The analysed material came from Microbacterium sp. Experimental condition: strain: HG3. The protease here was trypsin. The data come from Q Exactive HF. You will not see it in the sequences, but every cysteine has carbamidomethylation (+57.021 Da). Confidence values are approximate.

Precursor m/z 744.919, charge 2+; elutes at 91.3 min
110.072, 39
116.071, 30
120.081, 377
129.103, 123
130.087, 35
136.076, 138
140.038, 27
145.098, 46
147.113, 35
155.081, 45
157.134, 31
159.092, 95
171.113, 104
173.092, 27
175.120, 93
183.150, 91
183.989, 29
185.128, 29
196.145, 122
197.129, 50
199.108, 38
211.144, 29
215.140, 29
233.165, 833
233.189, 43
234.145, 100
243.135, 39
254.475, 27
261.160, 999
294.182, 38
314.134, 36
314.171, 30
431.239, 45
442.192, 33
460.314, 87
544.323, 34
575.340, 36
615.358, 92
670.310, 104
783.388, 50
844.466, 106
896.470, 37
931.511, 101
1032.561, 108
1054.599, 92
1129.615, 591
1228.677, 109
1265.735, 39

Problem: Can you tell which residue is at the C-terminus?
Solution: The residue is lysine (K).

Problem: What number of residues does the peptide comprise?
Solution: The peptide is 13 residues long.

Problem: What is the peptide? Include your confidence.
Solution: LFVPTDQLDLLSK, 0.99

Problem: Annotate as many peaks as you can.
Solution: [(120.08, "imm F"), (129.10, "y1-H2O"), (130.09, "y1-NH3"), (147.11, "y1"), (171.11, "int. PT-CO"), (197.13, "int. VP"), (199.11, "int. PT"), (233.17, "a2"), (234.15, "y2"), (261.16, "b2"), (314.13, "int. PTD"), (442.19, "int. PTDQ"), (460.31, "y4"), (575.34, "y5"), (670.31, "int. PTDQLD"), (931.51, "y8"), (1032.56, "y9"), (1129.62, "y10"), (1228.68, "y11")]
Likely co-fragmented peptide: LAELESYDSGLPITQALGQAR (3+, m/z 744.72): y1 175.12, b2 185.13, b3 314.17, y4 431.24, y5 544.32, y6 615.36, y8 844.47, y10 1054.60